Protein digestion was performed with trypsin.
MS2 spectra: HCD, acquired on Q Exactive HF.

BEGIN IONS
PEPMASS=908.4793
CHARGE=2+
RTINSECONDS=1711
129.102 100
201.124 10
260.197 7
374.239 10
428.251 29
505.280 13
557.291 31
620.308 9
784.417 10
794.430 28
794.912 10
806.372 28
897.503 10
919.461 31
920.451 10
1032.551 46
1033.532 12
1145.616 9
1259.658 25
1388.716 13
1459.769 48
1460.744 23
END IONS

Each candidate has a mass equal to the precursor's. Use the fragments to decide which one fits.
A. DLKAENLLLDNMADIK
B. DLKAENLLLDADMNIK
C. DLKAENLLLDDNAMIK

DLKAENLLLDADMNIK, choice B. b and y ions that find a matching peak: 13 for A, 16 for B and 13 for C.

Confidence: 99%
Ion assignments: y1-H2O+ 129.10 | y13+ 1459.77 | y9+ 1032.55 | y8+ 919.46 | b5+ 557.29 | b4+ 428.25 | y14++ 794.43 | y7+ 806.37 | y11+ 1259.66 | y12+ 1388.72 | y4+ 505.28 | y3+ 374.24 | b8+ 897.50 | a2+ 201.12 | b7+ 784.42 | y10+ 1145.62 | y5+ 620.31 | y2+ 260.20